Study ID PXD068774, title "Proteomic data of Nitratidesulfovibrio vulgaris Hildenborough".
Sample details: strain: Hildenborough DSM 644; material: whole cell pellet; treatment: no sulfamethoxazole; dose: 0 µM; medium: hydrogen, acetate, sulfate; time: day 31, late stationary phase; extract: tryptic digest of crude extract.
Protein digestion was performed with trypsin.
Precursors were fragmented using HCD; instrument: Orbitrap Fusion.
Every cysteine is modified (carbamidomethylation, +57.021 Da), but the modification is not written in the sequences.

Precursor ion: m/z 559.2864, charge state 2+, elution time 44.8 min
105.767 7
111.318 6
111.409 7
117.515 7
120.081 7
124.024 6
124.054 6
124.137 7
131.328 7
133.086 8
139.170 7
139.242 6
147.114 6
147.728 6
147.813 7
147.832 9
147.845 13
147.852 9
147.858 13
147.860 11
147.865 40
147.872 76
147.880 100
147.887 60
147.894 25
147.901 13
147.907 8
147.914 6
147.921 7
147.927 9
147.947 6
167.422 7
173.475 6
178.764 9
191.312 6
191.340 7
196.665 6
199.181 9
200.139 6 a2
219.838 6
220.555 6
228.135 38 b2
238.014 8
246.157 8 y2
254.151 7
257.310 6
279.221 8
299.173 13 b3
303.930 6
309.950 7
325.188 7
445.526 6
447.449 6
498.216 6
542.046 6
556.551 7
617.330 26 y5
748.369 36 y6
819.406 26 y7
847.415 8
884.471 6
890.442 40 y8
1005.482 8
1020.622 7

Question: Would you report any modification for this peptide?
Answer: No, none.

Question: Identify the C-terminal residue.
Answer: The residue is arginine (R).

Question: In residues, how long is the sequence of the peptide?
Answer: It has 10 residues.

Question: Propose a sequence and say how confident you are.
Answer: {"LNAAMLEEAR": 0.99}

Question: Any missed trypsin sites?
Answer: No, none.